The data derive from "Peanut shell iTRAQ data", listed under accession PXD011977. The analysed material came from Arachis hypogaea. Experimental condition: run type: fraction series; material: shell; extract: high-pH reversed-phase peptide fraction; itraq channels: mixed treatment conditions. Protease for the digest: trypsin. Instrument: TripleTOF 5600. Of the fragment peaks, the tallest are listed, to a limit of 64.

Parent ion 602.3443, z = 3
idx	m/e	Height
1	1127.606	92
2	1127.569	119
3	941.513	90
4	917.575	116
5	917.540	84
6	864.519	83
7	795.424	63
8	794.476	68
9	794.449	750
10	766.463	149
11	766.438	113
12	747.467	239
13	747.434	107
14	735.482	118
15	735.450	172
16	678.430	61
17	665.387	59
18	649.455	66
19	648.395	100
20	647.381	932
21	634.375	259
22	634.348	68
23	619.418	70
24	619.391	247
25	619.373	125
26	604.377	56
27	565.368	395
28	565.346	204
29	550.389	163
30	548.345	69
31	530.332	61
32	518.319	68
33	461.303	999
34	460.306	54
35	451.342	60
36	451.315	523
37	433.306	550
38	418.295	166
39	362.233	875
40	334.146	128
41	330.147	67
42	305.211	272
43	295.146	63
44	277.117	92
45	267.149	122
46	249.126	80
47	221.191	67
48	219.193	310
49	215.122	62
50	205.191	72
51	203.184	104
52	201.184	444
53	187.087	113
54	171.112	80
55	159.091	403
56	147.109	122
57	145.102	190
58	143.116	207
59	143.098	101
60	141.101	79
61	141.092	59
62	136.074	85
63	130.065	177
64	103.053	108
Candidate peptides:
#1 [iTRAQ8plex]-GVWFFEGLNK[iTRAQ8plex] (0.99)
Modified residues: an iTRAQ 8-plex tag on the N-terminus and an iTRAQ 8-plex tag on K10 | Theoretical neutral mass: 1804.0133 Da | Precursor mass error: -1.2 ppm | Bond coverage: 8 of 9 | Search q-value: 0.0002 | Protein's organism: Arachis hypogaea
What each peak is: 451.32 = y1 | 565.37 = y2 | 864.52 = y5 | 362.23 = b1 | 461.30 = b2 | 647.38 = b3 | 794.45 = b4 | 941.51 = b5 | 1127.57 = b7 | 548.35 = y2-NH3 | 433.31 = a2 | 619.39 = a3 | 171.11 = internal-GL | 267.15 = internal-FF-CO | 277.12 = internal-FE | 295.15 = internal-FF | 159.09 = imm(W) | 305.21 = whole tag